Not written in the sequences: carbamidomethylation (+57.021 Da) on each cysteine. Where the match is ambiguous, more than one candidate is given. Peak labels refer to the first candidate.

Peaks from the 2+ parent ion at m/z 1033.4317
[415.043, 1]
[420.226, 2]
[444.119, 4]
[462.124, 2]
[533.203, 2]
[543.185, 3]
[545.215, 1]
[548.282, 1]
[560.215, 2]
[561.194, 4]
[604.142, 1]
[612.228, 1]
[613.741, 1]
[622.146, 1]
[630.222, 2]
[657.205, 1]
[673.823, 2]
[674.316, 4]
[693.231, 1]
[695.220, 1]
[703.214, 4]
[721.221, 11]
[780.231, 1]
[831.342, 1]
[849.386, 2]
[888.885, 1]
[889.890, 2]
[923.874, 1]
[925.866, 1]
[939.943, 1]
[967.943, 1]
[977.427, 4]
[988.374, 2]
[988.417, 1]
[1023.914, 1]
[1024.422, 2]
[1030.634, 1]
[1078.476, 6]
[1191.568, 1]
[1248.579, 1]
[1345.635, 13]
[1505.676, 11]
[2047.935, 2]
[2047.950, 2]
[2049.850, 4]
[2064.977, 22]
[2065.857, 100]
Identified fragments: y3 +CIK (420.226); y4 +Q (548.282); y8 (977.427); y9 +T (1078.476); y10 +I (1191.568); y11 +G (1248.579); y12 +P (1345.635); y13 +C (1505.676); y16^2 +GDV (888.885); b4 (462.124); b5 +V (561.194); b6 +C (721.221); b9 +PGI (988.374); b4-18 (444.119); b5-18 (543.185); b6-18 (703.214); a6 (693.231); parent-18^2 (1024.422); parent (2065.857)
Putative peptide: ECGDVCPGITEDNAQCIK
ID confidence: very strong
Modified residues: only the fixed ones
Calculated mass: 2064.8551 Da
Explained intensity: 72%
Bonds covered: 10 of 17
Order taken from the database: E1-C2, G3-D4, E11-A14, C16-K18

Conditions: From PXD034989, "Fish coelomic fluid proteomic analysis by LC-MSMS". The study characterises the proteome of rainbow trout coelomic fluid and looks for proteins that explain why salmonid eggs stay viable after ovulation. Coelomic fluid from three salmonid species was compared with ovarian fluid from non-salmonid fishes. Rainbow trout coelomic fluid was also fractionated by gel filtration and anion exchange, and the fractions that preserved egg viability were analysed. Proteolysis was carried out with trypsin. The spectra were recorded on timsTOF Pro.